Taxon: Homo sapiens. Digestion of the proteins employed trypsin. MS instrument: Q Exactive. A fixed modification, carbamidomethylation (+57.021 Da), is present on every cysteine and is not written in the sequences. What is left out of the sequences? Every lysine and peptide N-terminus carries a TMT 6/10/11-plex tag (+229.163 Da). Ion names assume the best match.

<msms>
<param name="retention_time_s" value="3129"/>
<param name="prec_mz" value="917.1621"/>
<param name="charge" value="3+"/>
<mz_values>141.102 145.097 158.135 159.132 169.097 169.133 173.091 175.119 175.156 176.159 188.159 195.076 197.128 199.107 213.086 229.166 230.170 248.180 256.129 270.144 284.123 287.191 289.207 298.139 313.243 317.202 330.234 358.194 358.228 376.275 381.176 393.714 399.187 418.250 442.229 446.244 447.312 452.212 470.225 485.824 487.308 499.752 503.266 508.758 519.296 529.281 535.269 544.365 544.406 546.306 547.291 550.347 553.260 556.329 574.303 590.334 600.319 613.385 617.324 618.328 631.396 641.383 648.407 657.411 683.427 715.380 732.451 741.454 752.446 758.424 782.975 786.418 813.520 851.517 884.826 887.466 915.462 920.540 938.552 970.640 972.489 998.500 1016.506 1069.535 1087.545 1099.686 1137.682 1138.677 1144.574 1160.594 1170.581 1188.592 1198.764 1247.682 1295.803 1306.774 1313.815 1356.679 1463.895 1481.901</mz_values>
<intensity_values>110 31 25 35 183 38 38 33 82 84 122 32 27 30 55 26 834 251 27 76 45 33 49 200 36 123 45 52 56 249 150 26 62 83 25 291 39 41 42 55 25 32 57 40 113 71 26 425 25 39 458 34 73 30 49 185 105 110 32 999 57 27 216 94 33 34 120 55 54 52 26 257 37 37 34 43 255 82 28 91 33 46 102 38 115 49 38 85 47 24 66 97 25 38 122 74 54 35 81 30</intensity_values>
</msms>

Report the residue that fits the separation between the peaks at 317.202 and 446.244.
The distance between the peaks is 129.042, which fits the residue mass of glutamate (E), 129.043.

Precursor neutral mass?
2748.464 Da, which is the difference m/z − 1.00728 multiplied by 3.

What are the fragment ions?
141.10 int. AP-CO | 145.10 int. TA-CO | 169.10 int. AP | 169.13 int. PV-CO | 173.09 int. TA | 197.13 int. PV | 199.11 int. TP | 230.17 cleaved tag | 270.14 int. TAP | 289.21 a1 | 298.14 int. PAE | 317.20 b1 | 376.28 y1 | 399.19 int. ETAP | 418.25 a2 | 446.24 b2 | 447.31 y2 | 470.23 int. PAETA | 485.82 y5-H3PO4 2+ | 487.31 int. EK | 519.30 a3 | 529.28 b3-H2O | 544.37 y3 | 547.29 b3 | 550.35 y6-H3PO4 2+ | 590.33 y6-H2O 2+ | 600.32 b4-H2O | 613.39 y4-H3PO4 | 618.33 b4 | 648.41 y8-H3PO4 2+ | 683.43 int. PVEK | 715.38 b5 | 732.45 y10-H3PO4 2+ | 758.42 a6 | 782.98 y11-H3PO4 2+ | 786.42 b6 | 851.52 int. PAPVEK | 887.47 a7 | 915.46 b7 | 970.64 y5-H3PO4 | 998.50 b8-H2O | 1016.51 b8 | 1069.54 b9-H2O | 1087.55 b9 | 1099.69 y6-H3PO4 | 1160.59 a10 | 1170.58 b10-H2O | 1188.59 b10 | 1198.76 y7-H3PO4 | 1295.80 y8-H3PO4 | 1356.68 b12 | 1463.90 y10-H3PO4

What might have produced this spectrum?
SETAPAETATPAPVEKS[+79.9663]PAK - 99%